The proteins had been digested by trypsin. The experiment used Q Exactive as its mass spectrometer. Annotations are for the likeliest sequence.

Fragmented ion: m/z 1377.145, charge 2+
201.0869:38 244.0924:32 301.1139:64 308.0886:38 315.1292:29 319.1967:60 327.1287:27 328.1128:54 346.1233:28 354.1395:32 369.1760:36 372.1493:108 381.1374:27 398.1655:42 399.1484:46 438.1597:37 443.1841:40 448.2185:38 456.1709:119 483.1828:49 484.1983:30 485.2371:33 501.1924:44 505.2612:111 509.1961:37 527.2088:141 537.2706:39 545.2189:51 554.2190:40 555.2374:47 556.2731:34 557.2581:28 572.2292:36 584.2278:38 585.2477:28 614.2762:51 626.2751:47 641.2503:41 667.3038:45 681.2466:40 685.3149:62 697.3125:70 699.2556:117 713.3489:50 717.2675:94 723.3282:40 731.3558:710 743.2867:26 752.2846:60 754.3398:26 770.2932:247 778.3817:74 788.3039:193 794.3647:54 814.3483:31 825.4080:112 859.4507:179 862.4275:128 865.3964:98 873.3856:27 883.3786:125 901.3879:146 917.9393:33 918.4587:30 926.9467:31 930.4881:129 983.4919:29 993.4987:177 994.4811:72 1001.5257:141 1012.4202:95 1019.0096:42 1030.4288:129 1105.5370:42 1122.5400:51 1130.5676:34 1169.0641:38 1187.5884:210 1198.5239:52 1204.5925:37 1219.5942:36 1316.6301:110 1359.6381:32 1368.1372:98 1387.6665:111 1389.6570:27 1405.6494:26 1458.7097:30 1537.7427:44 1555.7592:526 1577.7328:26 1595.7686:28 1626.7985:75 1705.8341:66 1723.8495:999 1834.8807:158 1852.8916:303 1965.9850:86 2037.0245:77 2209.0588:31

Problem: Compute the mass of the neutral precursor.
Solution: Take the m/z, subtract 1.00728, multiply what remains by 2, and you get 2752.275 Da.

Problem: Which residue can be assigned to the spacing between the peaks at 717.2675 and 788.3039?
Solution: Measured gap 71.0364 versus residue mass 71.0371: a match to alanine (A).

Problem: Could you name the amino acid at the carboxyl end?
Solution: Lysine, written K.

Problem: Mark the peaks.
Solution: 319.20 = y3, 505.26 = y5, 731.36 = y7, 859.45 = y8, 930.49 = y9, 1001.53 = y10, 1130.57 = y11, 1187.59 = y12, 1316.63 = y13, 1387.67 = y14, 1458.71 = y15, 1555.76 = y16, 778.38 = y16++, 1626.80 = y17, 1723.85 = y18, 862.43 = y18++, 1852.89 = y19, 926.95 = y19++, 1965.99 = y20, 983.49 = y20++, 2037.02 = y21, 1019.01 = y21++, 2209.06 = y23, 1169.06 = y25++, 346.12 = b3, 545.22 = b6, 717.27 = b8, 788.30 = b9, 901.39 = b10, 1030.43 = b11, 1198.52 = b13, 713.35 = y7-H2O, 1537.74 = y16-H2O, 1705.83 = y18-H2O, 1834.88 = y19-H2O, 917.94 = y19-H2O++, 328.11 = b3-H2O, 399.15 = b4-H2O, 456.17 = b5-H2O, 527.21 = b6-H2O, 584.23 = b7-H2O, 699.26 = b8-H2O, 770.29 = b9-H2O, 883.38 = b10-H2O, 1012.42 = b11-H2O, 1368.14 = parent-H2O++, 201.09 = int(EA), 244.09 = int(AGD), 301.11 = int(GAGD), 315.13 = int(AGDA), 369.18 = int(PAAE), 555.24 = int(PAAEGE), 585.25 = int(PEGEAT)

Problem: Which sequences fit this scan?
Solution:
* ESEAGAGDAIEPAPAAEGEAAKPEGEATK, 0.99

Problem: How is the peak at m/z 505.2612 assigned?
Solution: m/z 505.2612 is due to y5, that is, the last 5 residues (GEATK), charge 1+.

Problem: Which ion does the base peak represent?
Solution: The signal at m/z 1723.8495 corresponds to y18, namely the last 18 residues (PAPAAEGEAAKPEGEATK), charge 1+.

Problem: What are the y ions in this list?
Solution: y3, y5, y7, y8, y9, y10, y11, y12, y13, y14, y15, y16, y17, y18, y19, y20, y21, y23 and y25.

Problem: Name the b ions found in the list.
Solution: b3, b6, b8, b9, b10, b11 and b13.